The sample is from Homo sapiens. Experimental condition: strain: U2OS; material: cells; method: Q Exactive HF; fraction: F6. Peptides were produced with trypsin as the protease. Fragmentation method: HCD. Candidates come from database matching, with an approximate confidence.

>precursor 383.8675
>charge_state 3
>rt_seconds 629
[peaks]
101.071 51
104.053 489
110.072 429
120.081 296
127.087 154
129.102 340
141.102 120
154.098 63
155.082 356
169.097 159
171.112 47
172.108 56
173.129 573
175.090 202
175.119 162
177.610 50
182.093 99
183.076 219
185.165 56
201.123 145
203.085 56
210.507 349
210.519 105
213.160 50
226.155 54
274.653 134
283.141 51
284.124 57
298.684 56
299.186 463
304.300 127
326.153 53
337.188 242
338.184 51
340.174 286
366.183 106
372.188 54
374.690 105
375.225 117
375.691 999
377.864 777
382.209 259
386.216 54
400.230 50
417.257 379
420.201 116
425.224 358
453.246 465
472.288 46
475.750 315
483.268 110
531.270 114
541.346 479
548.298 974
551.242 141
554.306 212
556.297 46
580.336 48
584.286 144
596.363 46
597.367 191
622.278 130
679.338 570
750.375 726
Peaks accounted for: y_3 at 417.257, y_4 at 548.298, y_4(2+) at 274.653, y_5 at 679.338, y_5(2+) at 340.174, y_6 at 750.375, y_6(2+) at 375.691, y_7(2+) at 425.224, y_8(2+) at 475.750, y_1-H2O at 129.102, y_3-NH3 at 400.230, y_4-NH3 at 531.270, b_2-H2O at 182.093, b_2-NH3 at 183.076, b_3-H2O at 283.141, b_3-NH3 at 284.124, b_4-H2O at 382.209, b_5-H2O at 453.246, b_6-H2O at 584.286, a_1 at 101.071, a_2 at 172.108, p-H2O(3+) at 377.864, int. VA at 171.112, int. TV-CO at 173.129, int. AM-CO at 175.090, int. TV at 201.123, int. AM at 203.085, imm. M at 104.053
Leading candidate: QATVAMMNRK (near certain)
Mods: none
Calculated mass: 1148.5794 Da
Precursor mass error: +1.1 ppm
Protein match: Sorting nexin-29 (SNX29, Q8TEQ0)
Measured neutral mass: 1148.581 Da